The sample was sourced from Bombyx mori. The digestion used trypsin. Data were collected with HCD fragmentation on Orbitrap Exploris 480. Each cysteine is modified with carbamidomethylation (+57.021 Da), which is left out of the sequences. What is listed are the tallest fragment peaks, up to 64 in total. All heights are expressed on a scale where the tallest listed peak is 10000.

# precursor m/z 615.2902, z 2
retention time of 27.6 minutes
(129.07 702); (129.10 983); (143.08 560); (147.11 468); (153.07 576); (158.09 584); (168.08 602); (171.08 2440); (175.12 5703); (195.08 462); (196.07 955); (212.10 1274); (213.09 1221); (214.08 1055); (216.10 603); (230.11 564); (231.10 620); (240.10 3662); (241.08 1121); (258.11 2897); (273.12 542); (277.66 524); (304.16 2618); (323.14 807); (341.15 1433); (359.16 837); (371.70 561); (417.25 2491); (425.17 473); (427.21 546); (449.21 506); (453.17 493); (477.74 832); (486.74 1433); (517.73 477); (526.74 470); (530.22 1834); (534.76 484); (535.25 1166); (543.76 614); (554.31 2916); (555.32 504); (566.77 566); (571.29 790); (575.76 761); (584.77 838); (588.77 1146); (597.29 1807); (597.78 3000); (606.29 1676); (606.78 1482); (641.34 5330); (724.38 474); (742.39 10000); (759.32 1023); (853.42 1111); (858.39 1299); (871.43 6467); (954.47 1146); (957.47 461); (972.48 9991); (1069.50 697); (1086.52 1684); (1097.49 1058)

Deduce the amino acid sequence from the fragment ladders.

With a charge of 2+, the precursor at m/z 615.2902 amounts to 1228.566 Da as a neutral molecule.

y-ion ladder, read starting at the C-terminus, from H2O plus a proton (19.018):
y1 175.12: +156.10 = R
y2 304.16: +129.04 = E
y3 417.25: +113.09 = L/I
y4 554.31: +137.06 = H
y5 641.34: +87.03 = S
y6 742.39: +101.05 = T
y7 871.43: +129.04 = E
y8 972.48: +101.05 = T
y9 1086.52: +114.04 = N
End of the y ladder to MH+: 143.05 = T with the terminal +42.01

b ions, from the N-terminus, starting at a proton (1.007):
b2 258.11: +257.10 = a gap that fits A + W, or C(+57.02) + P, or E + Q (order open)
b3 359.16: +101.05 = T

The sequence assigned to this spectrum is [+42.0106]-TNTETSHIER, and its computed mass is 1228.568 Da. The ladders do not distinguish L from I.

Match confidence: good, 90%
What each peak is: y6 = 742.39, y8 = 972.48, y7 = 871.43, y1 = 175.12, y5 = 641.34, b2-H2O = 240.10, y4 = 554.31, b2 = 258.11, y2 = 304.16, y3 = 417.25, y9 = 1086.52, precursor-H2O(2+) = 606.29, precursor-NH3(2+) = 606.78, b3-H2O = 341.15, y8(2+) = 486.74, internal TE-H2O = 213.09, y9-NH3(2+) = 535.25, y8-H2O = 954.47, b2-NH3 = 241.08, y7-H2O = 853.42, b3 = 359.16, y8-H2O(2+) = 477.74, y9-NH3 = 1069.50, internal TE = 231.10, y9(2+) = 543.76, internal NT = 216.10, y1-NH3 = 158.09, a2 = 230.11, y6(2+) = 371.70, y7-H2O(2+) = 427.21, y9-H2O(2+) = 534.76, y6-H2O = 724.38